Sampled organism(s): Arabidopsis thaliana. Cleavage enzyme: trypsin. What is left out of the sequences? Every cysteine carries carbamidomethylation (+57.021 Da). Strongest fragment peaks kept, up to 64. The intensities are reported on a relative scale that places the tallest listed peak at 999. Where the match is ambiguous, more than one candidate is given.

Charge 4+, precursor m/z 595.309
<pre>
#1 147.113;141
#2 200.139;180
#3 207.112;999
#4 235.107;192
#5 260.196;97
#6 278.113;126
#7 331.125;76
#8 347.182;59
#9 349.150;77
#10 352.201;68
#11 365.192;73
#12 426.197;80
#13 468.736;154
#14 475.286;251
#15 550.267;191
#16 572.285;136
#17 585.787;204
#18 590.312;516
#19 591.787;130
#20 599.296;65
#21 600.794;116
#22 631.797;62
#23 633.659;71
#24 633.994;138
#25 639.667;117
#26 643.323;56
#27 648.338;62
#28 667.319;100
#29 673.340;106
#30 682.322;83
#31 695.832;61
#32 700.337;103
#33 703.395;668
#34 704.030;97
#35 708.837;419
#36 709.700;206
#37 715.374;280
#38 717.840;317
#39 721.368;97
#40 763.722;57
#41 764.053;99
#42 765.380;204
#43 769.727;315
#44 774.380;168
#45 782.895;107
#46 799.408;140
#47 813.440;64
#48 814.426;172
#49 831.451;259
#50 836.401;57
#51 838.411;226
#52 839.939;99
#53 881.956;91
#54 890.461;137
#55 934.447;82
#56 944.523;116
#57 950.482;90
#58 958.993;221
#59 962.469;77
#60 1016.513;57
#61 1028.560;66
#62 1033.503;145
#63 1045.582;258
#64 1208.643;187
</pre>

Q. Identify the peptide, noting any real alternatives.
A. AYNIHTYAVHYTLQLDNTIK (0.99)

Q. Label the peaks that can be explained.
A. y(1) = 147.113, a(2) = 207.112, b(2) = 235.107, y(2) = 260.196, int YN = 278.113, int DNT = 331.125, b(3) = 349.150, y(6)²⁺ = 352.201, int NIH = 365.192, y(4) = 475.286, b(10)²⁺ = 585.787, y(5) = 590.312, b(5) = 599.296, y(16)³⁺ = 639.667, b(11)²⁺ = 667.319, b(6)-H2O = 682.322, b(6) = 700.337, y(6) = 703.395, b(12)-H2O²⁺ = 708.837, y(18)³⁺ = 715.374, b(12)²⁺ = 717.840, b(13)-H2O²⁺ = 765.380, y(19)³⁺ = 769.727, b(13)²⁺ = 774.380, y(7)-H2O = 813.440, y(7)-NH3 = 814.426, y(7) = 831.451, b(14)²⁺ = 838.411, y(14)²⁺ = 839.939, y(15)-NH3²⁺ = 881.956, y(15)²⁺ = 890.461, b(8) = 934.447, y(16)-NH3²⁺ = 950.482, y(16)²⁺ = 958.993, y(9)-NH3 = 1028.560, b(9) = 1033.503, y(9) = 1045.582, y(10) = 1208.643

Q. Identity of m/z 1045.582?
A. It is y(9) at m/z 1045.582: the last 9 residues (TLQLDNTIK), charge 1+.

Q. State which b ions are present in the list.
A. b2, b3, b5, b6, b8, b9, b10, b11, b12, b13 and b14.

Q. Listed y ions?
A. y1, y2, y4, y5, y6, y7, y9, y10, y14, y15, y16, y18 and y19.

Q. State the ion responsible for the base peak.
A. m/z 207.112 is a(2): the first 2 residues (AY), charge 1+, minus CO.